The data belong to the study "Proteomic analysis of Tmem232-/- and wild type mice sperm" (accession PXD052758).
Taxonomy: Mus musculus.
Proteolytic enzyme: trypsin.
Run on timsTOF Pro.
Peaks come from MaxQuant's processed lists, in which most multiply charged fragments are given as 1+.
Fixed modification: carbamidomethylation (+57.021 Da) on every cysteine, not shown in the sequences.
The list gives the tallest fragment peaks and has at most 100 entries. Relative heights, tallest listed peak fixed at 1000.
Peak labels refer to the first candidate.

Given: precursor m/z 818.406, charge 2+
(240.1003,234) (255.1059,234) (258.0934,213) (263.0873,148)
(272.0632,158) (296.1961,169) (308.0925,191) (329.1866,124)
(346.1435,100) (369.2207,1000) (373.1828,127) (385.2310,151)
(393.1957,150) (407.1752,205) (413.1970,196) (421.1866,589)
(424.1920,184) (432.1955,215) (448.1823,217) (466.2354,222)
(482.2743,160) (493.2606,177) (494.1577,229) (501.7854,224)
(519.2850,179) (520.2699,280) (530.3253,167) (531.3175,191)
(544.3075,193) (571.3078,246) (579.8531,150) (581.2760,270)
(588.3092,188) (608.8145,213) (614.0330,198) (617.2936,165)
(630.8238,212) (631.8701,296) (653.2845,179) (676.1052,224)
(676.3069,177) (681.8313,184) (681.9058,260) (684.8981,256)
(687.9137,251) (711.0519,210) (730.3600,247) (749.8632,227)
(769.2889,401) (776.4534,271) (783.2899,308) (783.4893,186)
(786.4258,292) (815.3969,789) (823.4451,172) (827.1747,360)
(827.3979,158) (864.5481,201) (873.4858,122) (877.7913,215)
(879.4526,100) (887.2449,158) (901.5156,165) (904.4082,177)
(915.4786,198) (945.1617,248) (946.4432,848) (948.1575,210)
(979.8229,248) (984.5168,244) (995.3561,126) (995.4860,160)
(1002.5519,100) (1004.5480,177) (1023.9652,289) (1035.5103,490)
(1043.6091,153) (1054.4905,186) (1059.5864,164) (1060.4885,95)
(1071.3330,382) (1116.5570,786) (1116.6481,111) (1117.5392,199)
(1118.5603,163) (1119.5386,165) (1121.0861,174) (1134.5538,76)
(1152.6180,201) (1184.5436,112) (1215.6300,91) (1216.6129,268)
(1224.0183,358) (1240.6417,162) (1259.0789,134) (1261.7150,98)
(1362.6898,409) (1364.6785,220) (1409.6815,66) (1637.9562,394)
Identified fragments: 369.2207 y3, 815.3969 y7, 946.4432 y8, 1116.5570 y10, 1215.6300 y11, 1362.6898 y12, 421.1866 b3, 466.2354 y4-H2O, 1134.5538 b10-H2O, 393.1957 a3, 407.1752 int(CFV)
First choice: LCFVGLMSMIDPPR
Assignment confidence: highly likely, 90%
Modifications: only the fixed ones | Chemical formula: C72H118N18O19S3 | Explained intensity: 22% | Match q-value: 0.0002 | Stretches of unproven order: L1-C2, G5-L6, S8-D11, P12-R14